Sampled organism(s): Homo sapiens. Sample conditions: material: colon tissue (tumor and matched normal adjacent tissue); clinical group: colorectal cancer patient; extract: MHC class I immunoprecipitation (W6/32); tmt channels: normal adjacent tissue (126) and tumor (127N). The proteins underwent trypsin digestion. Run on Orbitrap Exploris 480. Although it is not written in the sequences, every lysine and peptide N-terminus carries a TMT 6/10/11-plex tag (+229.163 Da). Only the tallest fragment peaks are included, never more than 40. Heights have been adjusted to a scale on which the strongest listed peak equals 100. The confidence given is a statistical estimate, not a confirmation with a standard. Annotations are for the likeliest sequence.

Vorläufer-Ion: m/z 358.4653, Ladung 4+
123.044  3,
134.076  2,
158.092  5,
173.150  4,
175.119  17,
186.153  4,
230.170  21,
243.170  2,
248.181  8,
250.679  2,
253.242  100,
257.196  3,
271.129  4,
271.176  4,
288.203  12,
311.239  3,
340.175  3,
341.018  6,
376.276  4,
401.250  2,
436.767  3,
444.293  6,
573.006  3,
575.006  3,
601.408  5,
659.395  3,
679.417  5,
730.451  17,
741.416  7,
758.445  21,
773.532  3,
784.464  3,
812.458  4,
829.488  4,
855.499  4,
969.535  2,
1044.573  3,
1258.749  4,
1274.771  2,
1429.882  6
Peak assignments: y1-NH3 (158.092) | y1 (175.119) | tag ion (230.170) | y2-NH3 (271.176) | y2 (288.203) | y4 (444.293) | a3 (601.408) | a4 (730.451) | b4-NH3 (741.416) | b4 (758.445) | b5-NH3 (812.458) | b5 (829.488) | b7-H2O (969.535) | b8 (1044.573)
Interpretation: RRSEAASGVLR - confident
Modified residues: only the fixed ones; Bonds covered: 6 of 10; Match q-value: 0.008; Protein: Zinc finger protein 185 (ZNF185, O15231); Organism: Homo sapiens; Neutral mass: 1429.832 Da; Residues the ladder does not order: R1-E4, A6-S7